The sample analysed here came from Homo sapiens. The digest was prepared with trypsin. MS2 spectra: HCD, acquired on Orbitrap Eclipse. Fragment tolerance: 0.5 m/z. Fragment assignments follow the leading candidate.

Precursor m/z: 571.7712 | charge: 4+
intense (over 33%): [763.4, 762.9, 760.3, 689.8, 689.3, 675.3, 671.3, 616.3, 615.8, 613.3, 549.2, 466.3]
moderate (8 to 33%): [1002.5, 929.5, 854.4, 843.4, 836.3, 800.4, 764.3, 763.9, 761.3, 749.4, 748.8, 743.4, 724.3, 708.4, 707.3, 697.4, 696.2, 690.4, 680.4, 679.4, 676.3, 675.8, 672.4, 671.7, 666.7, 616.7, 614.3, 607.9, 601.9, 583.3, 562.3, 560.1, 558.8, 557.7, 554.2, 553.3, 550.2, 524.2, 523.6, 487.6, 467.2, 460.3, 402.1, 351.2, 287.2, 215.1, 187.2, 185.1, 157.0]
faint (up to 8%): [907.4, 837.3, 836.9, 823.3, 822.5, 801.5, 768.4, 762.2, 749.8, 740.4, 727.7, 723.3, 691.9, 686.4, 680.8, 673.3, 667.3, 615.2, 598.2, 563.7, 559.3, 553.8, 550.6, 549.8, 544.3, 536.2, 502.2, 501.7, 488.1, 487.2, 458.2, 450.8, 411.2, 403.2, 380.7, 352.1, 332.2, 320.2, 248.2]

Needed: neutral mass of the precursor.
2283.056 Da [(m/z − 1.00728) × 4].

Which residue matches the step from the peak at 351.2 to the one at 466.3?
A residue mass of 115.0, that of aspartate (D), matches the observed gap of 115.1.

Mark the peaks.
{"351.2": "y3+", "466.3": "y4+", "613.3": "y5+", "760.3": "y6+", "907.4": "y7+", "185.1": "b2+", "671.3": "b6+", "768.4": "b7+", "1002.5": "b9+", "558.8": "b10++", "615.8": "b11++", "689.3": "b12++", "460.3": "b12+++", "762.9": "b13++", "836.3": "b14++", "157.0": "a2+", "467.2": "y4+ iso1", "614.3": "y5+ iso1", "761.3": "y6+ iso1"}

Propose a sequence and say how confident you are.
ALSQRDPPHNNFFFFDGM(ox)K 99%

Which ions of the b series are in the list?
b2, b6, b7, b9, b10, b11, b12, b13 and b14.